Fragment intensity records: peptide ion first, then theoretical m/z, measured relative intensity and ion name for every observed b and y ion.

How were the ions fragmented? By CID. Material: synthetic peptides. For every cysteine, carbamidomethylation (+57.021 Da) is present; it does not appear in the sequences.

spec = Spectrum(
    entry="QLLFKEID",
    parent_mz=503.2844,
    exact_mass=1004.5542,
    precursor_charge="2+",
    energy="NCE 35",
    msms={242.150: (29, "b2"), 247.129: (14, "y2"), 326.171: (3, "y5^2"), 355.234: (25, "b3"), 376.171: (8, "y3"), 380.224: (3, "b6^2"), 382.713: (40, "y6^2"), 436.766: (35, "b7^2"), 439.255: (7, "y7^2"), 630.397: (4, "b5"), 651.335: (100, "y5"), 759.440: (7, "b6"), 764.419: (76, "y6"), 872.524: (14, "b7"), 877.503: (6, "y7")}
)

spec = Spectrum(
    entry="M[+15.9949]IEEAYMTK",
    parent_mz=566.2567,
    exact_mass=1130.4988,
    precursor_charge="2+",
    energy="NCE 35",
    msms={248.160: (7, "y2"), 261.127: (19, "b2"), 379.201: (13, "y3"), 390.169: (16, "b3"), 519.212: (7, "b4"), 542.264: (22, "y4"), 590.249: (5, "b5"), 613.301: (17, "y5"), 742.344: (35, "y6"), 753.312: (6, "b6"), 871.387: (100, "y7"), 884.353: (6, "b7"), 984.471: (5, "y8"), 985.401: (6, "b8")}
)

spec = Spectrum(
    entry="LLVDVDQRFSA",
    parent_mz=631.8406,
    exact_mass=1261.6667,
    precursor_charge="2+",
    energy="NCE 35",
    msms={227.175: (27, "b2"), 324.155: (5, "y3"), 326.244: (13, "b3"), 441.271: (23, "b4"), 470.267: (13, "b8^2"), 480.257: (20, "y4"), 518.757: (47, "y9^2"), 540.339: (25, "b5"), 543.801: (25, "b9^2"), 575.299: (6, "y10^2"), 587.317: (100, "b10^2"), 608.315: (27, "y5"), 655.366: (10, "b6"), 723.342: (54, "y6"), 783.425: (10, "b7"), 822.410: (21, "y7"), 937.437: (59, "y8"), 939.526: (23, "b8"), 1036.506: (49, "y9"), 1086.594: (20, "b9"), 1149.590: (2, "y10")}
)

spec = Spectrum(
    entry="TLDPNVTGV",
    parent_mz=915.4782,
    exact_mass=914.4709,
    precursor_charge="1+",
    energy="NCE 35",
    msms={541.262: (5, "b5"), 586.320: (67, "y6"), 640.330: (100, "b6"), 701.346: (27, "y7"), 741.378: (64, "b7"), 798.399: (23, "b8")}
)

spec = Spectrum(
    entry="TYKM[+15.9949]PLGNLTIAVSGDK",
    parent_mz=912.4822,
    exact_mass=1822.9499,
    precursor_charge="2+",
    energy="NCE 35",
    msms={393.213: (7, "b3"), 406.193: (8, "y4"), 505.262: (3, "y5"), 509.282: (2, "y10^2"), 540.249: (17, "b4"), 568.294: (1, "b10^2"), 576.299: (9, "y6"), 594.335: (2, "y12^2"), 624.836: (2, "b11^2"), 637.301: (2, "b5"), 642.862: (3, "y13^2"), 660.355: (2, "b12^2"), 689.383: (3, "y7"), 716.379: (8, "y14^2"), 750.385: (5, "b6"), 753.405: (2, "b14^2"), 780.427: (28, "y15^2"), 781.916: (3, "b15^2"), 790.430: (11, "y8"), 807.407: (4, "b7"), 839.429: (9, "b16^2"), 861.958: (6, "y16^2"), 903.515: (76, "y9"), 921.450: (2, "b8"), 1017.557: (6, "y10"), 1034.534: (4, "b9"), 1074.579: (18, "y11"), 1135.582: (3, "b10"), 1187.663: (4, "y12"), 1248.666: (7, "b11"), 1284.716: (100, "y13"), 1319.703: (4, "b12"), 1418.771: (10, "b13"), 1431.751: (21, "y14"), 1505.803: (2, "b14"), 1559.846: (1, "y15"), 1677.852: (4, "b16")}
)

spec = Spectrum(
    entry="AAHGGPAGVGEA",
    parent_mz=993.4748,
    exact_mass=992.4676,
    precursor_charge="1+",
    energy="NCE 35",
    msms={337.162: (2, "b4"), 394.183: (5, "b5"), 432.209: (2, "y5"), 562.273: (12, "b7"), 600.299: (23, "y7"), 619.295: (18, "b8"), 657.320: (24, "y8"), 714.342: (25, "y9"), 718.363: (96, "b9"), 775.385: (22, "b10"), 851.401: (100, "y10"), 904.427: (80, "b11"), 922.438: (6, "y11")}
)

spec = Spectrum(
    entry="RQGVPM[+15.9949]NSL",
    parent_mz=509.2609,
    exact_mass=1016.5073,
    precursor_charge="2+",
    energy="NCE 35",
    msms={219.134: (2, "y2"), 285.167: (2, "b2"), 333.177: (2, "y3"), 400.198: (2, "b7^2"), 441.257: (100, "b4"), 443.714: (52, "b8^2"), 577.265: (85, "y5"), 685.345: (6, "b6"), 733.355: (1, "y7"), 799.388: (5, "b7")}
)

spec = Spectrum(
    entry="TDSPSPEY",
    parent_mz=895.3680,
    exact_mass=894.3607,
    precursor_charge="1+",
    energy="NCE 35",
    msms={311.124: (1, "y2"), 401.167: (1, "b4"), 408.177: (94, "y3"), 488.199: (10, "b5"), 495.209: (8, "y4"), 585.251: (2, "b6"), 592.261: (100, "y5"), 679.293: (46, "y6"), 714.294: (46, "b7")}
)